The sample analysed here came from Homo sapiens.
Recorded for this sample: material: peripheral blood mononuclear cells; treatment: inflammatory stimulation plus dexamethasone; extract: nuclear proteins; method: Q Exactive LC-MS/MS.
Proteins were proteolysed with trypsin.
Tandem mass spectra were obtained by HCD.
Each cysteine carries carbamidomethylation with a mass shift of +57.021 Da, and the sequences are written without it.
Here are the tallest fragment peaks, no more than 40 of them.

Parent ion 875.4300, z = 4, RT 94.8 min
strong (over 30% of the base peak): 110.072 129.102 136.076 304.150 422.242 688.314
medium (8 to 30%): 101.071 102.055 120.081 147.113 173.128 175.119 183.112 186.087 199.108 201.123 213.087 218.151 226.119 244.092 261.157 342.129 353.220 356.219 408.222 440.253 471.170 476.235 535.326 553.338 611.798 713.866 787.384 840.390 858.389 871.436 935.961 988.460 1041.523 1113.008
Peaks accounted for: 147.113 -> y1; 218.151 -> y2; 476.235 -> y4; 688.314 -> y6; 787.384 -> y7; 988.460 -> y9; 1041.523 -> b8; 713.866 -> b12²⁺; 871.436 -> b15²⁺; 129.102 -> y1-H2O; 201.123 -> y2-NH3; 342.129 -> internal PDE; 471.170 -> internal PDEE; 101.071 -> Imm-Q; 102.055 -> Imm-E
Suggested sequence: LRQKQEEESLGQVTDQVEVNAQNSVPDEEAK via the M+1 peak [fair]; or LRQKQEEESLGQVTDQ(deam)VEVNAQNSVPDEEAK [speculative]
The 1 Da shift has two readings: isotope or deamidation.
Source protein: Caldesmon (CALD1, Q05682); Protein positions: 50-80; Precursor neutral mass: 3497.691 Da (M+1 peak)